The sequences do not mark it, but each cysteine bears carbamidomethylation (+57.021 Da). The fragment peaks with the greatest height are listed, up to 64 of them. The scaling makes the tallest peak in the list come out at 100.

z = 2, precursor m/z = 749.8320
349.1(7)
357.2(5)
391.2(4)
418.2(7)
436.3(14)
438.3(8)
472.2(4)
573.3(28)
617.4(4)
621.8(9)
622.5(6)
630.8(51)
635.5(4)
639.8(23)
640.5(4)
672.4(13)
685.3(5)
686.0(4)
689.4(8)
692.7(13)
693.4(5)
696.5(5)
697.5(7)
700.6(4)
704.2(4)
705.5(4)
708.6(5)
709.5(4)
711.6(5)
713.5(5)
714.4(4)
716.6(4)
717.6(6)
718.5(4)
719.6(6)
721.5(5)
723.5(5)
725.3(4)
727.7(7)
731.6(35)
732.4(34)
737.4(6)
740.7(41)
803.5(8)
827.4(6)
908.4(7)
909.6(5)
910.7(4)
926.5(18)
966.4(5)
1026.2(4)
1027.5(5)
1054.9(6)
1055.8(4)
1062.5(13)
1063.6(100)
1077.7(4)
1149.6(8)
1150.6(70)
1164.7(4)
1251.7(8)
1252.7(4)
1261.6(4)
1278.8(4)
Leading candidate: GYQSPYMVTDSDK[Label:13C(6)15N(2)]
Confidence: very strong, 99%
Elemental formula: C58[13C]6H95N13[15N]2O24S | Calculated mass: 1497.6537 Da | Measured neutral mass: 1497.649 Da | Order not fixed by the main ion series: P5-Y6, S11-K13
Identified fragments:
349.1,b3
357.2,y3
418.2,b4-H2O
436.3,b4
472.2,y4
573.3,y5
639.8,y11 2+
672.4,y6
696.5,b6
721.5,y12 2+
740.7,precursor-H2O 2+
803.5,y7
827.4,b7
908.4,b8-H2O
926.5,b8
1027.5,b9
1063.6,y9
1150.6,y10
1261.6,y11-NH3
1278.8,y11

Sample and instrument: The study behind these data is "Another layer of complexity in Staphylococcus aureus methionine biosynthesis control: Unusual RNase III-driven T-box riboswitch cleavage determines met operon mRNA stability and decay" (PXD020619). The sample was sourced from Staphylococcus aureus subsp. aureus str. Newman. Proteins were digested with trypsin. Fragmentation | CID. The fragment scans are low resolution (about ±0.5 m/z).